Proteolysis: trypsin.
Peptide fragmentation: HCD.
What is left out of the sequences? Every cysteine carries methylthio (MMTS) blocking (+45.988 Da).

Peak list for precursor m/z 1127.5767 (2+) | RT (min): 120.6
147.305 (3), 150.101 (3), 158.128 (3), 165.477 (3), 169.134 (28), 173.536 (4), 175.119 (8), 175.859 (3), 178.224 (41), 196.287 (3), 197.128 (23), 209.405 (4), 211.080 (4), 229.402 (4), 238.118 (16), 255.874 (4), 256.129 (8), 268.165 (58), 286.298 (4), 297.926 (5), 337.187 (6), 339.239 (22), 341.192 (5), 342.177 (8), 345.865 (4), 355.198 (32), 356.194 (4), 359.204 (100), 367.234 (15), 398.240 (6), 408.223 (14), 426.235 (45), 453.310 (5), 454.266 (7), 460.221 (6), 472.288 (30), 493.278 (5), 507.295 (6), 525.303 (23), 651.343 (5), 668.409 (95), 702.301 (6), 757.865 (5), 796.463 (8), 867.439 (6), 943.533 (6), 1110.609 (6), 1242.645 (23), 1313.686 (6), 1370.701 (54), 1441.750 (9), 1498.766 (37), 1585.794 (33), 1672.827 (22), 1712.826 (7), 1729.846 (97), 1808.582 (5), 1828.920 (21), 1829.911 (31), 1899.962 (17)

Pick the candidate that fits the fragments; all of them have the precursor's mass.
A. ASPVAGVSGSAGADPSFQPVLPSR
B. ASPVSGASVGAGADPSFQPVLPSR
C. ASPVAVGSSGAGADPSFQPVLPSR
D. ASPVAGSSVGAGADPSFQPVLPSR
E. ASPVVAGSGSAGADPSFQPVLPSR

C, sequence ASPVAVGSSGAGADPSFQPVLPSR.

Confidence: 0.99
Peak identities: 359.20 (y3); 1729.85 (y18); 668.41 (y6); 268.17 (internal PVA); 1370.70 (y13); 426.24 (b5); 1498.77 (y15); 1585.79 (y16); 355.20 (b4); 1829.91 (y19 M+1); 472.29 (y4); 169.13 (internal PV-CO); 525.30 (b6); 1242.65 (y11); 197.13 (internal PV); 1672.83 (y17); 1828.92 (y19); 1899.96 (y20); 238.12 (b3-H2O); 367.23 (internal PVAV); 408.22 (b5-H2O); 1441.75 (y14); 796.46 (y7); 342.18 (y3-NH3); 175.12 (y1); 256.13 (b3); 1712.83 (y18-NH3); 337.19 (b4-H2O); 1313.69 (y12); 398.24 (a5); 507.30 (b6-H2O); 460.22 (internal PSFQ); 943.53 (y8); 651.34 (b8-H2O); 341.19 (y3-H2O)